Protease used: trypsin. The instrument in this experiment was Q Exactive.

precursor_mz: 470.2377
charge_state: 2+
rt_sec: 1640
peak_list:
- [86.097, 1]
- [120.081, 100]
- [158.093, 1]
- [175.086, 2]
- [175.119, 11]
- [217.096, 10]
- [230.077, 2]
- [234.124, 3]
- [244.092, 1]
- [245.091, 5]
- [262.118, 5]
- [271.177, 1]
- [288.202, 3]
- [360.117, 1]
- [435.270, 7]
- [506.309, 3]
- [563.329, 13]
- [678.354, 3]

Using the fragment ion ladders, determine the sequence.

At charge 2+, a precursor m/z of 470.2377 gives a neutral mass of 938.461 Da.

Series: y; read from: C-terminus; start: water plus a proton (19.018):
y1 175.119: +156.101 = R
y2 288.202: +113.083 = L/I
y3 435.270: +147.068 = F
y4 506.309: +71.039 = A
y5 563.329: +57.020 = G
y6 678.354: +115.025 = D
Subtract the last y ion from the whole peptide (MH+): 261.11 = a gap (could be F + N, in either order)

Sequence with mass gaps: [gap 261.11]DGAFLR. L stands for leucine or isoleucine, which have the same mass.

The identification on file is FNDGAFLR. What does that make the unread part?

261.11 = FN (calculated 261.111)
The peptide's calculated mass is 938.461 Da.

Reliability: 99%
Peak identities:
86.097 → immonium L/I
120.081 → immonium F
158.093 → y1-NH3
175.119 → y1
230.077 → int(ND)
234.124 → a2
244.092 → int(DGA)
245.091 → b2-NH3
262.118 → b2
271.177 → y2-NH3
288.202 → y2
360.117 → b3-NH3
435.270 → y3
506.309 → y4
563.329 → y5
678.354 → y6